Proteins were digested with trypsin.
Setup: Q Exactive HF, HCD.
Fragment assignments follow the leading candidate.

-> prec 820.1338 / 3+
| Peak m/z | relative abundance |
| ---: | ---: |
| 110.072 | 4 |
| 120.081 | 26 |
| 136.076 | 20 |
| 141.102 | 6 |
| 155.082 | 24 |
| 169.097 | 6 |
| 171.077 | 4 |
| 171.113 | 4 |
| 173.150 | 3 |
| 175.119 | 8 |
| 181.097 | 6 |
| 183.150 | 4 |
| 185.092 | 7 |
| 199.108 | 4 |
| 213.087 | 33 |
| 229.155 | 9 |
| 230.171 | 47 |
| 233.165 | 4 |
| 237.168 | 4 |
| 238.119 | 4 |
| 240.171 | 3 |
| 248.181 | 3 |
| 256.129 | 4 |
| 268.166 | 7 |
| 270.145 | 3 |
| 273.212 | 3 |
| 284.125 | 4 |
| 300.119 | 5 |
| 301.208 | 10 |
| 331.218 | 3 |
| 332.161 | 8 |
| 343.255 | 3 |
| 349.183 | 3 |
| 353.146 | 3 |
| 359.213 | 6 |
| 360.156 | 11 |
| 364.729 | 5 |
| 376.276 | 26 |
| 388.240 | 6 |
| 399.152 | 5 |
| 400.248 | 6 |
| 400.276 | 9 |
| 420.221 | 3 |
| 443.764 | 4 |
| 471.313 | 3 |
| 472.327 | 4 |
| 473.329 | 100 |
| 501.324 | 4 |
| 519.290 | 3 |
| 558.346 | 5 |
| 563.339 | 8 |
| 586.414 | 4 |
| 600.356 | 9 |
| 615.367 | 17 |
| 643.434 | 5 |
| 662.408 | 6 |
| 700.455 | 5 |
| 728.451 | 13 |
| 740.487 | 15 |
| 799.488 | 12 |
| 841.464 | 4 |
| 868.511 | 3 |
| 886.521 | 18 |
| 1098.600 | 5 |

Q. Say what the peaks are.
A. y1 +K[+229.1629] (376.28), y2 +P (473.33), y2++ (237.17), y3 +L (586.41), y4 +G (643.43), y5 +P (740.49), b1 +[+229.1629]-A (301.21), b2 +S (388.24), b3 +I (501.32), b4 +G (558.35), b5 +G (615.37), b6 +I (728.45), b7 +A (799.49), b8 +S (886.52), b10 +PD (1098.60), b8-H2O (868.51), a1 (273.21), a6 (700.46), PG internal (155.08), IG internal (171.11), TP-H2O internal (181.10), SP internal (185.09), TP internal (199.11), PD internal (213.09), ASP-H2O internal (238.12), ASP internal (256.13), PGL internal (268.17), SPD internal (300.12), PDF internal (360.16), immonium F (120.08), cleaved tag (230.17)

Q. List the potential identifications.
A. [+229.1629]-ASIGGIASPDFIVC[+57.0215]TPGLPK[+229.1629]
Probability: 0.99